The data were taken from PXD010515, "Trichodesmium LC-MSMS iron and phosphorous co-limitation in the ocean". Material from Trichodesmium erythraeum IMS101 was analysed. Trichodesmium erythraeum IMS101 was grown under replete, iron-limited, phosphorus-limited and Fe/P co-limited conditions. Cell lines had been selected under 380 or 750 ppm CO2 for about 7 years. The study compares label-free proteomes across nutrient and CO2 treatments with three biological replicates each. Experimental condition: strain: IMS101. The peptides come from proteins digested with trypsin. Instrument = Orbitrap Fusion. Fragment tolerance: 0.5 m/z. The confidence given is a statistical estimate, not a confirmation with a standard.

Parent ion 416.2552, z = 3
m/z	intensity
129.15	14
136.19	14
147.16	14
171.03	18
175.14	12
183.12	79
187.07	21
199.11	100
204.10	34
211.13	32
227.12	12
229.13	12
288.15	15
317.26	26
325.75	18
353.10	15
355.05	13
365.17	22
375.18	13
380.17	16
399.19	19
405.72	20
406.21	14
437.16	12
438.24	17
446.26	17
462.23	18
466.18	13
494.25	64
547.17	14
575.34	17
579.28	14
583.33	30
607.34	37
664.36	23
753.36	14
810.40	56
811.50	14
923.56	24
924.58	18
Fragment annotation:
147.16,y1 +K
204.10,y2 +G
317.26,y3 +I
446.26,y4 +E
583.33,y5 +H
753.36,y7 +GL
810.40,y8 +G
405.72,y8++
923.56,y9 +L
462.23,y9++
227.12,b2 +II
437.16,b4 +PL
494.25,b5 +G
664.36,b7 +GL
129.15,y1-H2O
187.07,y2-NH3
199.11,a2
811.50,y8 M+1
924.58,y9 M+1
Shortlist:
#1 IIPLGGLHEIGK (prob. 99%)
Mods: none; Formula: C58H99N15O15; Calculated mass: 1245.7445 Da; Error: -0.6 ppm; Share of listed intensity explained: 56%; Cleavages seen: 9 of 11; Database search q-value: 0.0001; From protein: Ribonuclease J (rnj, Q118P1); Taxon: Trichodesmium erythraeum; Precursor neutral mass: 1245.744 Da